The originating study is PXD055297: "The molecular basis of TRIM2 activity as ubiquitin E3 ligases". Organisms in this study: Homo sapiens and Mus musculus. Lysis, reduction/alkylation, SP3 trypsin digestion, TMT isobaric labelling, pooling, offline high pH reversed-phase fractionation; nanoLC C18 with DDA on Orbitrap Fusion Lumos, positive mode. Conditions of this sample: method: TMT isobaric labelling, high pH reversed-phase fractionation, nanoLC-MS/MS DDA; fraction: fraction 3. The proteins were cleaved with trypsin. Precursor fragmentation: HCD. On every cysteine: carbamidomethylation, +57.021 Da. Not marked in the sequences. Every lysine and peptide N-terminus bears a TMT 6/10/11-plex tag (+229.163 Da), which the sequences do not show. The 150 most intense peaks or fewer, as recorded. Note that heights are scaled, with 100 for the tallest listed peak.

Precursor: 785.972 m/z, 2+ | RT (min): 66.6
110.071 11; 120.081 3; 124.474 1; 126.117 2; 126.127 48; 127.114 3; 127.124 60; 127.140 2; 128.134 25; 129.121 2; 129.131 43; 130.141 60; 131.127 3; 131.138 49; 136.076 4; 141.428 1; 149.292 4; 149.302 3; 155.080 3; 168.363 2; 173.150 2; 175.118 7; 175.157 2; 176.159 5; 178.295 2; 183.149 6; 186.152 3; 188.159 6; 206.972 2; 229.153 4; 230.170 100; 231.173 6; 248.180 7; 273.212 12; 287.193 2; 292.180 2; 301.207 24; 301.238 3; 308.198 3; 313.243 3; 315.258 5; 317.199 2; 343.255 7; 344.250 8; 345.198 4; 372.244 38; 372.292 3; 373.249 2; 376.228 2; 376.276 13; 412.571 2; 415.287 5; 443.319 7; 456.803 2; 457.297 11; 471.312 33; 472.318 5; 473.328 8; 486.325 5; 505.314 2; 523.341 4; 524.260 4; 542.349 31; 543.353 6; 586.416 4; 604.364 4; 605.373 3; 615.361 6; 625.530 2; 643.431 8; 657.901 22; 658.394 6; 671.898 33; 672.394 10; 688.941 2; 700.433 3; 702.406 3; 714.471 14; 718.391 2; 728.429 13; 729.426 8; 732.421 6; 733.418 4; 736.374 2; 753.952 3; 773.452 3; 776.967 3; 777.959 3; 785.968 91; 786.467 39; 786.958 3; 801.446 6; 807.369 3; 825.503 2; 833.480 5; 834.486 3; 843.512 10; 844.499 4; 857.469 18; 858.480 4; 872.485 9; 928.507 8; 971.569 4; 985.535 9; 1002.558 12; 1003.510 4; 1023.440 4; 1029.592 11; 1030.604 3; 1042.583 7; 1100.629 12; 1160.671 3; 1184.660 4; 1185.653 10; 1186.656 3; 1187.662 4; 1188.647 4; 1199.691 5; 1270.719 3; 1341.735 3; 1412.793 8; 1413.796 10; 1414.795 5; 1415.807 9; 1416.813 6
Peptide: AAVAWEAGKPL
How sure: 99%
Next best: none
Mods: only the fixed ones
Formula: C68[13C]8H121N15[15N]2O18
Calculated mass: 1569.9285 Da
Cleavages seen: 9 of 10
Precursor neutral mass: 1569.929 Da
Termini: one end was not made by the enzyme
Order not shown by the fragments: P10-L11
Assigned peaks: [(126.12, "reporter"), (126.13, "reporter"), (127.12, "reporter"), (128.13, "reporter"), (129.13, "reporter"), (130.14, "reporter"), (131.14, "reporter"), (229.15, "y2"), (230.17, "whole tag"), (231.17, "whole tag isotope"), (273.21, "a1"), (301.21, "b1"), (344.25, "a2"), (372.24, "b2"), (373.25, "b2 isotope"), (415.29, "int(GK)"), (443.32, "a3"), (471.31, "b3"), (472.32, "b3 isotope"), (486.33, "int(AGK)"), (542.35, "b4"), (543.35, "b4 isotope"), (586.42, "y3"), (615.36, "int(EAGK)"), (643.43, "y4"), (671.90, "b9^2"), (672.39, "b9^2 isotope"), (700.43, "a5"), (714.47, "y5"), (728.43, "b5"), (729.43, "b5 isotope"), (776.97, "prec-H2O^2"), (785.97, "prec^2"), (786.47, "prec^2 isotope"), (825.50, "y6-H2O"), (843.51, "y6"), (857.47, "b6"), (858.48, "b6 isotope"), (928.51, "b7"), (985.54, "b8"), (1029.59, "y7"), (1030.60, "y7 isotope"), (1100.63, "y8"), (1199.69, "y9")]